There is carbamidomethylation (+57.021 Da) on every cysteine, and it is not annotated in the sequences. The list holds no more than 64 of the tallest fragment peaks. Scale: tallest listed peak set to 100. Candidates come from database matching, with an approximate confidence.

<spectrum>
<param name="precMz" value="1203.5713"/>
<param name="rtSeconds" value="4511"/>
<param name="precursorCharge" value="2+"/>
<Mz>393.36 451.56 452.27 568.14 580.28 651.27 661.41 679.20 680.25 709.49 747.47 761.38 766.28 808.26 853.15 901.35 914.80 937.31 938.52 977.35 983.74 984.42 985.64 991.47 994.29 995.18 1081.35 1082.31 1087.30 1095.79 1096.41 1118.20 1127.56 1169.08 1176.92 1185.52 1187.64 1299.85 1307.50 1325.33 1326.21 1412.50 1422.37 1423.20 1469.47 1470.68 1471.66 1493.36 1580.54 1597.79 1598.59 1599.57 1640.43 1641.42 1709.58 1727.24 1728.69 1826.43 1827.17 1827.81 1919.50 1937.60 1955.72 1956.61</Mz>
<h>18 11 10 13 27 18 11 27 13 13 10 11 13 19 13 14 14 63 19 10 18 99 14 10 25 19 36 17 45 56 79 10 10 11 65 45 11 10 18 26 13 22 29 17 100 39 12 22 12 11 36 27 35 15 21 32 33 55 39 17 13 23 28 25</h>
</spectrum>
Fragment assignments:
452.27	b4+
580.28	y6+ or b5+
651.27	a6+
679.20	b6+
680.25	b6+ 13C
747.47	b14++
766.28	y7+
808.26	b7+
937.31	b8+
977.35	b9-NH3+
984.42	y9+
994.29	b9+
995.18	b9+ 13C
1081.35	b10+
1082.31	b10+ 13C
1096.41	y20++
1127.56	b21++
1307.50	b12+
1325.33	y12+
1326.21	y12+ 13C
1412.50	y13+
1422.37	b13+
1423.20	b13+ 13C
1469.47	y14+
1493.36	b14+
1580.54	y15-H2O+
1598.59	y15+
1599.57	y15+ 13C
1640.43	b15+
1641.42	b15+ 13C
1709.58	y16-H2O+
1826.43	y17+ or b16+
1937.60	b17-H2O+ or y18-NH3+
1955.72	b17+
1956.61	b17+ 13C
Best candidate: SQHVQVEEGSEPDAFWEALGGK(+6) (prob. 95%)
Elemental formula: C99[13C]6H154N28O37; Explained intensity: 62%; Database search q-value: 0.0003; Organism: Mus musculus; Observed mass: 2405.128 Da; Residues the ladder does not order: S1-Q2, H3-V4, Q5-V6, E11-P12, W16-E17, A18-G21

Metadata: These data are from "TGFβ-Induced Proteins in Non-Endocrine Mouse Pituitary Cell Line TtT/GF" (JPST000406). Sampled organism(s): Mus musculus. Conditions of this sample: strain: TtT/GF; material: cultured cells; silac mix: vehicle (light) and SB431542 TGFβ receptor I inhibitor (heavy); fraction: fraction 3. Proteins were subjected to digestion with trypsin. The mass spectrometer was LTQ Orbitrap. Fragments were measured at unit resolution, so match them within 0.5 m/z.